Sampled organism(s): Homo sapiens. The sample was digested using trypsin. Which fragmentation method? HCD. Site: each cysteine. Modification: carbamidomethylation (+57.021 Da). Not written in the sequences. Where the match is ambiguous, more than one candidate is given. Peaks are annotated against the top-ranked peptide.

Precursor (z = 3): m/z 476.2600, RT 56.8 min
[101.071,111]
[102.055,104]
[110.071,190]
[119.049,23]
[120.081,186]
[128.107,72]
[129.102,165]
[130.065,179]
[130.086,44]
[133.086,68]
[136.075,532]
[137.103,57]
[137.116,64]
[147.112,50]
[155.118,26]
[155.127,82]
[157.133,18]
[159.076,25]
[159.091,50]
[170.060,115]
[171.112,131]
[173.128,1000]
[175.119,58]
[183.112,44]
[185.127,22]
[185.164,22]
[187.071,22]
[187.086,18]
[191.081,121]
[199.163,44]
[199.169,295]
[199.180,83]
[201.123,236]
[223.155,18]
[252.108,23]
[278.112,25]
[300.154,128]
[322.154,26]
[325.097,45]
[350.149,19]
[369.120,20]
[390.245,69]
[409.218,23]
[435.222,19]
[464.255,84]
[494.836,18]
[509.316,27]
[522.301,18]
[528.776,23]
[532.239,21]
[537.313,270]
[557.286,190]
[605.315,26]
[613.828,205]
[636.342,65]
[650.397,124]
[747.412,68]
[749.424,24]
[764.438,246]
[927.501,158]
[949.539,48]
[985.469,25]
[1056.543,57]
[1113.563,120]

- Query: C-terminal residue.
  Lysine [K].

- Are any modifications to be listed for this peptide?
  None to report.

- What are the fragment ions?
  102.06 (immonium E), 120.08 (immonium F), 129.10 (y1-18), 130.09 (y1-17), 136.08 (immonium Y), 147.11 (y1), 159.08 (int GE-28), 171.11 (int LG), 173.13 (a2), 183.11 (b2-18), 187.07 (int GE), 201.12 (b2), 278.11 (int YN), 300.15 (int LGE), 390.25 (y3), 464.26 (y7(2+)), 528.78 (y8(2+)), 537.31 (y4), 557.29 (y9(2+)), 605.32 (y10-17(2+)), 613.83 (y10(2+)), 650.40 (y5), 747.41 (y6-17), 764.44 (y6), 927.50 (y7), 1056.54 (y8), 1113.56 (y9)

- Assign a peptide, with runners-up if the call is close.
  TVLGEYNLFSRK, probability 99%

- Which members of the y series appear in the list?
  y1, y3, y4, y5, y6, y7, y8, y9 and y10.

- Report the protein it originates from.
  Protein TASOR (TASOR, Q9UK61), residues 1020 to 1031.